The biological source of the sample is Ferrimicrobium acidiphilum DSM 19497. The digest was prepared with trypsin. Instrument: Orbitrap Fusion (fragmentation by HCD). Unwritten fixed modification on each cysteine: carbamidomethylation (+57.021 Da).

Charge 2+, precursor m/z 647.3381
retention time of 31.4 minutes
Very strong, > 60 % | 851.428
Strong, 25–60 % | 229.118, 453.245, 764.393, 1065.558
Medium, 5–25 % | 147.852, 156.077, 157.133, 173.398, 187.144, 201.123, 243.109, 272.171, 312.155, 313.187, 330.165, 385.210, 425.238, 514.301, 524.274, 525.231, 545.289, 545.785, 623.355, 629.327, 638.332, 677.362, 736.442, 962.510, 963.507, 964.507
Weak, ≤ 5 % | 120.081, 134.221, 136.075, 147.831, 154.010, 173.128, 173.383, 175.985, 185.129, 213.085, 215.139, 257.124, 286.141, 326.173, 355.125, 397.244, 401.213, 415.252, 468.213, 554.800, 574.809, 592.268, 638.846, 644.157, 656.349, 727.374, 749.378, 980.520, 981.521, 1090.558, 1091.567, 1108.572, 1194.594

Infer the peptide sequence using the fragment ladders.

A neutral mass of 1292.662 Da follows from the precursor at m/z 647.3381 with charge 2+.

The y series is read from the C-terminus and starts from water plus a proton (19.018):
y2 272.171: +253.153 = a mass that would fit P + R
y3 401.213: +129.042 = E
y4 514.301: +113.088 = L/I
y5 677.362: +163.061 = Y
y6 764.393: +87.031 = S
y7 851.428: +87.035 = S
y8 964.507: +113.079 = L/I
y9 1065.558: +101.051 = T
y10 1194.594: +129.036 = E
What is left from the last y ion to MH+: 99.07 = V

Beginning at a proton (1.007), read the b ions from the N-terminus:
b2 229.118: +228.111 = a mass that would fit D + L/I, or E + V, or M + P
b3 330.165: +101.047 = T

Reading, N- to C-terminus: VETLSSYLE{253.153} (unresolved stretches are given as masses). Each L may be isoleucine.

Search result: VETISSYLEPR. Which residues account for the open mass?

253.153 = PR (calculated 253.154)
Total: 1292.661 Da calculated, 1292.662 Da from the precursor.

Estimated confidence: 99%
Ion assignments: 136.075 [immonium Y] | 187.144 [int(TI-CO)] | 201.123 [a2] | 215.139 [int(TI)] | 229.118 [b2] | 272.171 [y2] | 312.155 [b3-H2O] | 330.165 [b3] | 401.213 [y3] | 425.238 [b4-H2O] | 514.301 [y4] | 524.274 [y9-H2O^2+] | 638.332 [p-H2O^2+] | 677.362 [y5] | 764.393 [y6] | 851.428 [y7] | 964.507 [y8] | 1065.558 [y9] | 1194.594 [y10]